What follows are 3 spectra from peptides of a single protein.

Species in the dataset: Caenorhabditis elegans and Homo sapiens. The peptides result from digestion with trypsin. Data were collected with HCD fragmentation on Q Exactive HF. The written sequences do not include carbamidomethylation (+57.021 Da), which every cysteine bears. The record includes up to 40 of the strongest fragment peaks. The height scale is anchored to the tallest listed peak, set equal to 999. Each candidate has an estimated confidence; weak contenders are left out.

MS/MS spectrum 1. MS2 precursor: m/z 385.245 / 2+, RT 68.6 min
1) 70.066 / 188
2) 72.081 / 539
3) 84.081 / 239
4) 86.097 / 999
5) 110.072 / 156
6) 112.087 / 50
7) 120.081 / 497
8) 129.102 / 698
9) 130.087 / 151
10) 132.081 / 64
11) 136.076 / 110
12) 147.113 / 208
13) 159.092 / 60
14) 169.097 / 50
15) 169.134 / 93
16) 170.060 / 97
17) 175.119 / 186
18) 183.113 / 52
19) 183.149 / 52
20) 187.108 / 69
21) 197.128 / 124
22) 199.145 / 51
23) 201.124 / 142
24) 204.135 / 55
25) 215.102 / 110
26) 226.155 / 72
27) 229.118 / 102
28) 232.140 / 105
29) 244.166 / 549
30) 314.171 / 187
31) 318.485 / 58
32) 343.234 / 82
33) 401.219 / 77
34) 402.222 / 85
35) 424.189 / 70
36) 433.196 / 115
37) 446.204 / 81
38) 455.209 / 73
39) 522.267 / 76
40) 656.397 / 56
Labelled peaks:
147.113  y1 +K
244.166  y2 +P
343.234  y3 +V
656.397  y6 +DVV
229.118  b2 +ID
129.102  y1-H2O
130.087  y1-NH3
226.155  y2-H2O
201.124  a2
169.134  VP-CO internal
187.108  DV-CO internal
197.128  VP internal
199.145  VV internal
215.102  DV internal
314.171  DVV internal
70.066  imm P
72.081  imm V
84.081  imm K-NH3
86.097  imm L/I
Candidates:
1. IDVVVPK	99%

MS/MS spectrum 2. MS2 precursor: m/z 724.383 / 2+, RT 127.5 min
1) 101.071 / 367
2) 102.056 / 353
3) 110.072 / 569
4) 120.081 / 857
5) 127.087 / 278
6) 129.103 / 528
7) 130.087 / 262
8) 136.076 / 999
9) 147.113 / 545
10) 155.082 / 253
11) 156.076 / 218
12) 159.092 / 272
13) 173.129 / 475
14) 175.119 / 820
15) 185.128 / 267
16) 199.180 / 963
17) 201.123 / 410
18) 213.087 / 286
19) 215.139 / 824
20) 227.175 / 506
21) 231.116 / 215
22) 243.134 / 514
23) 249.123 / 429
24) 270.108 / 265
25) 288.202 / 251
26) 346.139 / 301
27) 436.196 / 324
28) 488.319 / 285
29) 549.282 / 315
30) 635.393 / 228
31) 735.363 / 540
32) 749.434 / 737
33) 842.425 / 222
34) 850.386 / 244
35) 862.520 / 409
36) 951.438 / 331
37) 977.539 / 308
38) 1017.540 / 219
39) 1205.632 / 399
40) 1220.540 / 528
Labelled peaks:
175.119  y1 +R
288.202  y2 +L
488.319  y4 +SI
635.393  y5 +F
749.434  y6 +N
862.520  y7 +I
977.539  y8 +D
1205.632  y10 +NN
243.134  b2 +LE
215.139  a2
102.056  imm E
120.081  imm F
Candidates:
1. LENNDINFSILR	99%
Likely also present: ILGPDTDWLTCR/2 at m/z 723.86, with b2 227.175, y3 436.196, y4 549.282, y5 735.363, y6 850.386, y7 951.438, y10 1220.540

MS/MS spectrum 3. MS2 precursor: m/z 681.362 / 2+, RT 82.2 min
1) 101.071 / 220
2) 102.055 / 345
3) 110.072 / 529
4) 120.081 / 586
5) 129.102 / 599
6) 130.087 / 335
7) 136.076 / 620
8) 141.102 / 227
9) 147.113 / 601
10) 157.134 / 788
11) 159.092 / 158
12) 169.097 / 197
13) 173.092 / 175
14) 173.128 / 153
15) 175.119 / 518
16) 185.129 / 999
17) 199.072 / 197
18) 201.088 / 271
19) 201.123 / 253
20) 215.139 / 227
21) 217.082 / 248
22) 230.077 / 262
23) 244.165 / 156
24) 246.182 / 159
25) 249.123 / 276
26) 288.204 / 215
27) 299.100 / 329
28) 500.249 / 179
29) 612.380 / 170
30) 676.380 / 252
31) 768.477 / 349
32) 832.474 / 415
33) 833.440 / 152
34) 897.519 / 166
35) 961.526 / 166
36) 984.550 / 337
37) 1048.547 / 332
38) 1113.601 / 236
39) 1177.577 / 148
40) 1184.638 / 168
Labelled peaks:
175.119  y1 +R
288.204  y2 +I
676.380  y5 +M(+15.99)QI
832.474  y7 +GV
1048.547  y9 +SE
185.129  b2 +IA
612.380  y5-CH4SO
768.477  y7-CH4SO
897.519  y8-CH4SO
984.550  y9-CH4SO
157.134  a2
101.071  imm Q
102.055  imm E
Candidates:
1. IAESEGVM(+15.99)QIIR	99%

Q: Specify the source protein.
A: CRAL-TRIO domain-containing protein (ctg-2, Q22467, Caenorhabditis elegans).

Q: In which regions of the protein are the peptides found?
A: IDVVVPK (62-68), IAESEGVMQIIR (147-158), LENNDINFSILR (330-341).

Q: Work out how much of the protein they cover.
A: Coverage by residue: 31 of 408 (8%).